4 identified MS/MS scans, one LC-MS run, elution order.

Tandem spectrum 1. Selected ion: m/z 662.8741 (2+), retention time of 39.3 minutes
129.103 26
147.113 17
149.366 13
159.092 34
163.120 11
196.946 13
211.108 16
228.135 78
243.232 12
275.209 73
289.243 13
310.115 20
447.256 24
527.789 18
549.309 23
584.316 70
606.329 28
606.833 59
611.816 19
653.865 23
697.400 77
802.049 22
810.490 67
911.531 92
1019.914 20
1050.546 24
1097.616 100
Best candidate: INWTLIHGDKK
Estimated probability: 99%
Elemental formula: C61H97N17O16
Calculated mass: 1323.7299 Da
Protein: Cytosolic 10-formyltetrahydrofolate dehydrogenase (ALDH1L1, O75891)
Measured neutral mass: 1323.734 Da
Order taken from the database: G8-D9
Assigned peaks:
mz,ion
129.103,y1-18
147.113,y1
159.092,W immonium
211.108,b2-17
228.135,b2
275.209,y2
310.115,internal HGD
447.256,y4
549.309,y9^2
584.316,y5
606.329,y10^2
653.865,prec-18^2
697.400,y6
810.490,y7
911.531,y8
1050.546,b9
1097.616,y9

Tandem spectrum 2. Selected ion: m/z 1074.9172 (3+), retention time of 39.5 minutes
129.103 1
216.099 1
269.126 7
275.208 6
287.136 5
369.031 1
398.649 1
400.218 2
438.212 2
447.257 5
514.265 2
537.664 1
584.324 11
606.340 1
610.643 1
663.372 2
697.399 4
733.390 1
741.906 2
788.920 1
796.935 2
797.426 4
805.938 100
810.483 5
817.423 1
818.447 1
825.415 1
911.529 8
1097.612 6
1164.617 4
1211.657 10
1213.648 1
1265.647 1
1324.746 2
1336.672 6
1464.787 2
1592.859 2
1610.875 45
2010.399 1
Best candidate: [Acetyl]-SIIYHPSLLPRHRGASAINWTLIHGDKK
Estimated probability: 90%
Elemental formula: C147H232N44O38
Calculated mass: 3221.7574 Da
Protein: Cytosolic 10-formyltetrahydrofolate dehydrogenase (ALDH1L1, O75891)
Measured neutral mass: 3221.730 Da
Order taken from the database: S1-R13, G14-A15, S16-A17, G25-D26
Assigned peaks:
mz,ion
129.103,y1-18
216.099,internal GAS
275.208,y2
287.136,internal GASA
438.212,internal HGDK
447.257,y4
584.324,y5
606.340,y10^2
697.399,y6
733.390,y13-17^2
741.906,y13^2
796.935,y15-18^2
797.426,y15-17^2
805.938,y15^2
810.483,y7
911.529,y8
1097.612,y9
1211.657,y10
1324.746,y11
1464.787,y13-18
1592.859,y15-18
1610.875,y15

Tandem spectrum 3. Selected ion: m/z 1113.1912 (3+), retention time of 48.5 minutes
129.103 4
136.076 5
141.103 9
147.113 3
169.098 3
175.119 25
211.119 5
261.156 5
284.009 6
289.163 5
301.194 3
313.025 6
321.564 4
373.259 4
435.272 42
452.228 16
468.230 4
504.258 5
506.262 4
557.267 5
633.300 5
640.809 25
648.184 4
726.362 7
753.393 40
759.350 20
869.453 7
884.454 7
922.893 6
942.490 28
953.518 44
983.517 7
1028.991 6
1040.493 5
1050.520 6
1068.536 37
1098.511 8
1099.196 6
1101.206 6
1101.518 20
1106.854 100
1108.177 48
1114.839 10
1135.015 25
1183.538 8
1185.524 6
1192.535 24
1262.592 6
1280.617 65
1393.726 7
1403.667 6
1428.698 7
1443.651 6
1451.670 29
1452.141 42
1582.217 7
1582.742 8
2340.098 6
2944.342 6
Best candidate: [Carbamyl]-DDGLDTGDLLLQKEC[Carbamidomethyl]EVLPDDTVSTLYNR
Estimated probability: 90%
Elemental formula: C140H225N37O55S
Calculated mass: 3336.5667 Da
Protein: Cytosolic 10-formyltetrahydrofolate dehydrogenase (ALDH1L1, O75891)
Measured neutral mass: 3336.552 Da
Order taken from the database: D1-L18, P19-D20, T22-V23, S24-L26
Assigned peaks:
mz,ion
136.076,Y immonium
175.119,y1
289.163,y2
452.228,y3
640.809,y11^2
753.393,y6
953.518,y8
1050.520,y9-18
1068.536,y9
1262.592,y11-18
1280.617,y11

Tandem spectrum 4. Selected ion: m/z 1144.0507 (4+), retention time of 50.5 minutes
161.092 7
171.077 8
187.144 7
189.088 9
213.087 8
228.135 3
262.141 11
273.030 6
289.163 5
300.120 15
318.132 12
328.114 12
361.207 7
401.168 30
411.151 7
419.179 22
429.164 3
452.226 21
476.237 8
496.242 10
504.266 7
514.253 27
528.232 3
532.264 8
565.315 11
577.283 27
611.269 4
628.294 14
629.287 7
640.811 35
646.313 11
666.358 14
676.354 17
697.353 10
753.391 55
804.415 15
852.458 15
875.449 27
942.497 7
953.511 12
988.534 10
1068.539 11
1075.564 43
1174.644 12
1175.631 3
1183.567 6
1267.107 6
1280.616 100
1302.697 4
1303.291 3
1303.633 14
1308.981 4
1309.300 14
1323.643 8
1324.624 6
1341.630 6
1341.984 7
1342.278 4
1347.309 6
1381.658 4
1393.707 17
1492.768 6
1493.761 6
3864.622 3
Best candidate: [Acetyl]-DKKGGFSIFWADDGLDTGDLLLQKEC[Carbamidomethyl]EVLPDDTVSTLYNR
Estimated probability: 90%
Elemental formula: C202H310N50O69S
Calculated mass: 4572.2006 Da
Protein: Cytosolic 10-formyltetrahydrofolate dehydrogenase (ALDH1L1, O75891)
Measured neutral mass: 4572.174 Da
Order taken from the database: D1-E27, N39-R40
Assigned peaks:
mz,ion
161.092,internal ST-28
171.077,internal ST-18
189.088,internal ST
213.087,internal PD
289.163,y2
328.114,internal PDD
401.168,internal DDGL
429.164,internal PDDT
452.226,y3
528.232,internal PDDTV
565.315,y4
640.811,y11^2
666.358,y5
697.353,y12^2
753.391,y6
852.458,y7
953.511,y8
1068.539,y9
1183.567,y10
1280.616,y11
1303.291,b35^3
1303.633,b35^3 M+1
1323.643,b24-17^2
1393.707,y12
1492.768,y13
1493.761,y13 M+1

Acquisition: Sample: Homo sapiens. Fragmented using HCD.